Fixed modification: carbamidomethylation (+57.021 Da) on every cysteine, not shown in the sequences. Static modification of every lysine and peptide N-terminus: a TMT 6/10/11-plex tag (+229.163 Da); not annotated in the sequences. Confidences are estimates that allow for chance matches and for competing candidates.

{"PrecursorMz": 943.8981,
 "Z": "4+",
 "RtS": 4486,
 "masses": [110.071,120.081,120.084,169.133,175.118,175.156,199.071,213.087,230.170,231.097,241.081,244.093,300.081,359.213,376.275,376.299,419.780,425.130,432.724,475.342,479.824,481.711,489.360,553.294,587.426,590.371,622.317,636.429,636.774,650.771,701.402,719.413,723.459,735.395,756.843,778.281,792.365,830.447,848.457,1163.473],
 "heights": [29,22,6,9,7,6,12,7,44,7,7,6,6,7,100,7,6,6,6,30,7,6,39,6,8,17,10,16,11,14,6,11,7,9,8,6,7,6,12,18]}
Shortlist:
  EGHS[+79.9663]LEM[+15.9949]ENENLVENGADS[+79.9663]DEDDNSFLK at M+1 (tentative, 40%)
  EGHS[+79.9663]LEM[+15.9949]ENENLVEN[+0.9840]GADS[+79.9663]DEDDNSFLK (doubtful, 35%)
  EGHS[+79.9663]LEM[+15.9949]ENEN[+0.9840]LVENGADS[+79.9663]DEDDNSFLK (doubtful, 5%)
  EGHS[+79.9663]LEM[+15.9949]EN[+0.9840]ENLVENGADS[+79.9663]DEDDNSFLK (doubtful, 5%)
  other (doubtful, 15%)
The extra dalton could be deamidation or an isotope peak.
Protein match: LIM domain and actin-binding protein 1 (LIMA1, Q9UHB6)
Position in protein: 668-695
Species: Homo sapiens
Neutral mass: 3771.563 Da (M+1 peak)
Peak labels for the leading candidate:
- imm H, 110.071
- imm F, 120.081
- intact tag, 230.170
- int. EN, 244.093
- b1+, 359.213
- y1+, 376.275
- b6-H3PO4++, 432.724
- b6++, 481.711
- y2+, 489.360
- b3+, 553.294
- b4-H3PO4+, 622.317
- y3+, 636.429
- y4+, 723.459
- b5-H3PO4+, 735.395

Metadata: The analysed material came from Homo sapiens. Experimental condition: strain: KKU-213; material: biliary tract cancer cells; extract: IMAC phosphopeptide enrichment. The digestion used trypsin. Spectra from Q Exactive.